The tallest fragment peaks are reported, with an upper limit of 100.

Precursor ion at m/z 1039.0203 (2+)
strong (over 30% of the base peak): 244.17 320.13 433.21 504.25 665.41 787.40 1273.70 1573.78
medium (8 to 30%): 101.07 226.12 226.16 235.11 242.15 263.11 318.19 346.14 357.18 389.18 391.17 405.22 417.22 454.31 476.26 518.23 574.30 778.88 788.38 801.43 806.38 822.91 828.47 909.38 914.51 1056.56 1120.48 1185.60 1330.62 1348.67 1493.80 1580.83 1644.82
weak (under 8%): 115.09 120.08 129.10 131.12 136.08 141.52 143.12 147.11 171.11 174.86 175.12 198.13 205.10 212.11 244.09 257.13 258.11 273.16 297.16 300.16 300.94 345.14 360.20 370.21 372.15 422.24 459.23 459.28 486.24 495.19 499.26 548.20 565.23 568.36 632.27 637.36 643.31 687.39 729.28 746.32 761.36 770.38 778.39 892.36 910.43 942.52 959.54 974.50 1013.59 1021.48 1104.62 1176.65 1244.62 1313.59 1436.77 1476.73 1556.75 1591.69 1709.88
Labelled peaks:
ion	m/z
y1	147.11
y2	244.17
y4	454.31
y6	665.41
y7	828.47
y8	942.52
y9	1056.56
y10	1185.60
y11	1348.67
y12	1476.73
y13	1573.78
y13++	787.40
y14	1644.82
y14++	822.91
b2	263.11
b3	320.13
b4	433.21
b5	504.25
b9	1021.48
y1-H2O	129.10
y2-H2O	226.16
y13-NH3	1556.75
y13-H2O++	778.39
y13-NH3++	778.88
b5-H2O	486.24
a2	235.11
a4	405.22
a5	476.26
GL-CO internal	143.12
GL internal	171.11
PQ-CO internal	198.13
FG internal	205.10
PN internal	212.11
PQ internal	226.12
GLA internal	242.15
EN internal	244.09
APQ internal	297.16
FGL internal	318.19
PNPL internal	422.24
PQYE internal	518.23
PQYEN internal	632.27
PQYENN internal	746.32
Imm-Q	101.07
Imm-F	120.08
Imm-Y	136.08
Peptide call: DFGLAPQYENNYPNPLPK
Match confidence: 0.99
Chemical formula: C96H137N23O29
Calculated monoisotopic mass: 2075.9953 Da
Error: +14.8 ppm
Explained intensity: 69%
Cleavages seen: 14 of 17
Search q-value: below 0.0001
Observed mass: 2076.026 Da

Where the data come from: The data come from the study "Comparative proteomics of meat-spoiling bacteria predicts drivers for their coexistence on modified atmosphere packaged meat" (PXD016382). Recorded for this sample: material: bacterial cells; medium: meat simulation medium; time: exponential growth phase. Proteins were proteolysed with trypsin. Instrument used: Q Exactive HF-X. Fragmentation used: HCD.